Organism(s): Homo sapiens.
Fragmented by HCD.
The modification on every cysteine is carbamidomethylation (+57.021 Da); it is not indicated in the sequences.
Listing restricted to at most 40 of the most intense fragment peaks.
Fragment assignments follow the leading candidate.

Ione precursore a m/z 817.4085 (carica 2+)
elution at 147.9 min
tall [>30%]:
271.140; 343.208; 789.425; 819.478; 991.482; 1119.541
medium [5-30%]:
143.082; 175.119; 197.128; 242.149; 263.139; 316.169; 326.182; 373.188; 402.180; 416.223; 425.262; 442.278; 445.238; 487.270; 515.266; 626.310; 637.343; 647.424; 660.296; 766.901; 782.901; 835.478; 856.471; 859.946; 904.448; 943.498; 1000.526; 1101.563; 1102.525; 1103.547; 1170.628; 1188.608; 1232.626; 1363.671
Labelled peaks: b2 at 143.08 | y1 at 175.12 | int VP at 197.13 | int LQ at 242.15 | b3 at 271.14 | y3-NH3 at 326.18 | y3 at 343.21 | int QML at 373.19 | b4 at 402.18 | y4 at 442.28 | a5 at 487.27 | b5 at 515.27 | y7 at 789.43 | y8 at 904.45 | y9 at 991.48 | y10-NH3 at 1102.53 | y10 at 1119.54 | y11 at 1232.63 | y12 at 1363.67
Best hit: AAQMLQSDPYSVPAR
Probability: 0.99
Other possibilities: none in contention
PTMs: none | Formula: C70H112N20O23S | Error: +5.8 ppm | Explained intensity: 67% | Backbone bonds with an ion: 10 of 14 | Protein's organism: Homo sapiens | Neutral mass: 1632.802 Da | Residues whose order the peaks leave open: P9-S11, P13-A14